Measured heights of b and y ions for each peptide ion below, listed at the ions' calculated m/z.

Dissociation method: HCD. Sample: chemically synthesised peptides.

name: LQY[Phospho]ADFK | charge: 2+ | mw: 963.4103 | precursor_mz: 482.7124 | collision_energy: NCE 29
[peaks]
147.113|20 <y(1)>
242.150|31 <b(2)>
294.181|100 <y(2)>
409.208|8 <y(3)>
426.170|7 <y(6)++>
480.245|12 <y(4)>
485.180|12 <b(3)>
556.217|3 <b(4)>
671.244|18 <b(5)>
723.275|82 <y(5)>
851.333|27 <y(6)>
$$$$

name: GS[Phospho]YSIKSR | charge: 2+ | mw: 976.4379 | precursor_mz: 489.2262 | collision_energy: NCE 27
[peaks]
175.119|7 <y(1)>
262.151|24 <y(2)>
295.685|11 <y(5)++>
377.216|26 <y(6)++>
390.246|51 <y(3)>
460.716|2 <y(7)++>
503.330|37 <y(4)>
590.362|100 <y(5)>
753.425|4 <y(6)>
$$$$

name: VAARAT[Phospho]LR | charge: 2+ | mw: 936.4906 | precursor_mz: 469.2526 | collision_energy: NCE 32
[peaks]
171.113|31 <b(2)>
175.119|77 <y(1)>
242.150|3 <b(3)>
288.203|100 <y(2)>
398.251|28 <b(4)>
419.718|8 <y(7)++>
650.302|3 <b(6)>
767.392|4 <y(6)>
838.430|4 <y(7)>
$$$$

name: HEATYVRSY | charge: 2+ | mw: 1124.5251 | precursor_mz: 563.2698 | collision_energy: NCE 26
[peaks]
182.081|3 <y(1)>
267.109|43 <b(2)>
338.146|6 <b(3)>
687.346|7 <y(5)>
788.394|19 <y(6)>
859.431|100 <y(7)>
988.473|63 <y(8)>
$$$$

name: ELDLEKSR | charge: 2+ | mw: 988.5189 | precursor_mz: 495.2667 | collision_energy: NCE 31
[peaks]
175.119|7 <y(1)>
243.134|13 <b(2)>
262.151|20 <y(2)>
316.690|24 <y(5)++>
358.161|13 <b(3)>
374.203|38 <y(6)++>
390.246|42 <y(3)>
430.745|25 <y(7)++>
471.245|2 <b(4)>
519.289|60 <y(4)>
632.373|40 <y(5)>
747.400|100 <y(6)>
815.415|2 <b(7)>
860.484|4 <y(7)>
$$$$

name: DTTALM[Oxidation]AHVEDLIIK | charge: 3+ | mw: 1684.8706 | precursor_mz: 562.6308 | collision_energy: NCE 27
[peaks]
147.113|6 <y(1)>
217.082|19 <b(2)>
260.197|8 <y(2)>
318.130|1 <b(3)>
389.167|1 <b(4)>
483.785|2 <y(8)++>
486.365|6 <y(4)>
519.303|3 <y(9)++>
592.821|17 <y(10)++>
601.392|1 <y(5)>
649.363|49 <y(11)++>
684.881|58 <y(12)++>
730.435|4 <y(6)>
735.405|100 <y(13)++>
829.503|4 <y(7)>
966.562|4 <y(8)>
1037.599|4 <y(9)>
$$$$

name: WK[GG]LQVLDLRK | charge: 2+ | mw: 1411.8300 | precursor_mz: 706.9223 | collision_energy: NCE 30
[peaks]
147.113|4 <y(1)>
303.214|4 <y(2)>
416.298|39 <y(3)>
429.224|19 <b(2)>
531.325|13 <y(4)>
542.309|13 <b(3)>
613.883|16 <y(9)++>
633.870|3 <b(9)++>
644.409|19 <y(5)>
670.367|6 <b(4)>
743.477|16 <y(6)>
769.436|6 <b(5)>
871.536|34 <y(7)>
882.520|5 <b(6)>
984.620|100 <y(8)>
997.547|8 <b(7)>
1226.758|6 <y(9)>
$$$$

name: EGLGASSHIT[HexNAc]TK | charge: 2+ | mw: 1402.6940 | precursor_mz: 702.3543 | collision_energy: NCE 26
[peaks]
147.113|14 <y(1)>
248.160|30 <y(2)>
357.177|15 <b(4)>
428.214|32 <b(5)>
552.288|14 <y(3)>
552.780|34 <y(9)++>
609.322|10 <y(10)++>
637.833|9 <y(11)++>
665.372|12 <y(4)>
739.337|34 <b(8)>
852.421|100 <b(9)>
976.495|45 <y(7)>
1104.553|30 <y(9)>
$$$$

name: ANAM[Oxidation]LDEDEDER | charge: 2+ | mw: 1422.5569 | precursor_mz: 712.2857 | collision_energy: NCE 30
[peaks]
175.119|9 <y(1)>
186.087|42 <b(2)>
257.124|35 <b(3)>
304.162|37 <y(2)>
404.160|17 <b(4)>
419.188|9 <y(3)>
517.244|6 <b(5)>
548.231|15 <y(4)>
584.227|6 <y(9)++>
619.746|5 <y(10)++>
632.271|2 <b(6)>
663.258|19 <y(5)>
792.301|38 <y(6)>
907.328|97 <y(7)>
1020.412|100 <y(8)>
1167.447|22 <y(9)>
1238.484|11 <y(10)>
$$$$

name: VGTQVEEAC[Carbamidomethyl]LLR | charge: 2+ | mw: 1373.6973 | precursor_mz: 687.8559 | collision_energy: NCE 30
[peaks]
157.097|7 <b(2)>
175.119|10 <y(1)>
258.145|6 <b(3)>
288.203|7 <y(2)>
386.203|18 <b(4)>
401.287|6 <y(3)>
485.272|7 <b(5)>
559.287|3 <y(9)++>
561.318|16 <y(4)>
609.811|2 <y(10)++>
614.314|2 <b(6)>
632.355|27 <y(5)>
761.397|33 <y(6)>
890.440|100 <y(7)>
989.508|67 <y(8)>
1117.567|11 <y(9)>
1218.615|2 <y(10)>
1275.636|8 <y(11)>
$$$$

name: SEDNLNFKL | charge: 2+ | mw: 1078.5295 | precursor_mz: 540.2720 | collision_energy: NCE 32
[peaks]
132.102|14 <y(1)>
217.082|80 <b(2)>
260.197|52 <y(2)>
332.109|18 <b(3)>
407.265|28 <y(3)>
446.152|10 <b(4)>
521.308|39 <y(4)>
559.236|15 <b(5)>
634.392|21 <y(5)>
673.279|2 <b(6)>
748.435|22 <y(6)>
820.347|4 <b(7)>
863.462|100 <y(7)>
992.505|5 <y(8)>
$$$$